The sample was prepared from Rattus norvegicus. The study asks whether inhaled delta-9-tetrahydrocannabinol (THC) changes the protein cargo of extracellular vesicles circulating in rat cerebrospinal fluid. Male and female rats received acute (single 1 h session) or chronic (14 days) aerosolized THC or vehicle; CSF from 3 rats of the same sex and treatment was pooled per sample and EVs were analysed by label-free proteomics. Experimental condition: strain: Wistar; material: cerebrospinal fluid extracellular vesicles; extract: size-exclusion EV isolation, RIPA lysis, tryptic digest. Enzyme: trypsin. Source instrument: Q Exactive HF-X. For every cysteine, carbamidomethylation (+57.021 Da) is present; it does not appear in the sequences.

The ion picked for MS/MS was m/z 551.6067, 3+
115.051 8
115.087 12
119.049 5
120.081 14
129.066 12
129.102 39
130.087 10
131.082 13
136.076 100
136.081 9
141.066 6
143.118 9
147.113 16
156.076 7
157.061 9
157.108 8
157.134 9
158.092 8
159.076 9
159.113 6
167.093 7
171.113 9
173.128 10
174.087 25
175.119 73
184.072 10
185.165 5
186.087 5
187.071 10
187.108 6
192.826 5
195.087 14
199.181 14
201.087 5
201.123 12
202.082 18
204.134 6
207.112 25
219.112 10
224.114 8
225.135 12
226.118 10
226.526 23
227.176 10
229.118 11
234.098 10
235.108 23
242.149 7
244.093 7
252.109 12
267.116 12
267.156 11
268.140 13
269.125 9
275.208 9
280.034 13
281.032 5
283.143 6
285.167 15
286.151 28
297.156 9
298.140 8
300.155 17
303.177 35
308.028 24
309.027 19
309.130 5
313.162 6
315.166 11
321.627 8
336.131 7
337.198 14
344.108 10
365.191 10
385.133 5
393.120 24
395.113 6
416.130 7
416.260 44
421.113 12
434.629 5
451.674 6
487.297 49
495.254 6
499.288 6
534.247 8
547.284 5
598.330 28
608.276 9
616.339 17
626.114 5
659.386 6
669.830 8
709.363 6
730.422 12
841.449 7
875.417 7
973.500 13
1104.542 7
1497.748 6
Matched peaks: y1 = 147.113, y2 = 275.208, y6 = 659.386, y7 = 730.422, y9 = 973.500, y10 = 1104.542, y12++ = 669.830, b2 = 202.082, b3 = 315.166, y1-H2O = 129.102, y1-NH3 = 130.087, y8-NH3 = 841.449, b2-H2O = 184.072, b3-H2O = 297.156, b3-NH3 = 298.140, a2 = 174.087, imm Y = 136.076
Leading candidate: NSIAYMDQANGNVKK
Estimated confidence: 99%
Modified residues: none; Molecular formula: C69H113N21O24S; Precursor error: -0.3 ppm; Matched intensity: 23%; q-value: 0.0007; Protein: Collagen alpha-1(III) chain (Col3a1, P13941); Residues: 1371-1385; Taxon: Rattus norvegicus; Stretches of unproven order: N1-S2, A4-Y5, D7-Q8, N10-V13